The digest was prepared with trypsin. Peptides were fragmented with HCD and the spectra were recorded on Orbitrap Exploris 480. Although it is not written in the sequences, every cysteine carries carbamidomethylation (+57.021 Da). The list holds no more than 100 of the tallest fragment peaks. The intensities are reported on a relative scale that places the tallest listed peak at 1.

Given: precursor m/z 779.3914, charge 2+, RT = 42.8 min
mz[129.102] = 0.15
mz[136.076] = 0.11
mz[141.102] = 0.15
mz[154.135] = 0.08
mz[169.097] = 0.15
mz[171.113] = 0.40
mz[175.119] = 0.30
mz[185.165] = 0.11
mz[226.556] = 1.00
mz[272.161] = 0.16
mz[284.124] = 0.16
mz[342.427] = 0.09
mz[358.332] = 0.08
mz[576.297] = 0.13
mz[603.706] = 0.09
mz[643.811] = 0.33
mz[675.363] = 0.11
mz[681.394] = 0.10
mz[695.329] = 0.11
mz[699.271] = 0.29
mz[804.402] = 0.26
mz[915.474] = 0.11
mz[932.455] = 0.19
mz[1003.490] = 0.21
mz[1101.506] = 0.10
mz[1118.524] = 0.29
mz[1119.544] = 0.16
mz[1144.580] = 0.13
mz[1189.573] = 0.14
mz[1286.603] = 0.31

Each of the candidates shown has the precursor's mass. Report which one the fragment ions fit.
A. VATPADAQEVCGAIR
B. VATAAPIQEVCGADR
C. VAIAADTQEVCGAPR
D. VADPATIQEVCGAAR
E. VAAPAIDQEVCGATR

Answer: A
Ion types: b and y; matched: 12 for A, 5 for B, 3 for C, 3 for D and 2 for E.

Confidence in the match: 99%
Assignments: 141.10 -> int PA-28, 169.10 -> int PA, 171.11 -> b2, 175.12 -> y1, 272.16 -> b3, 284.12 -> int PAD, 576.30 -> y5, 643.81 -> y12(2+), 675.36 -> y6, 804.40 -> y7, 932.46 -> y8, 1003.49 -> y9, 1101.51 -> y10-17, 1118.52 -> y10, 1189.57 -> y11, 1286.60 -> y12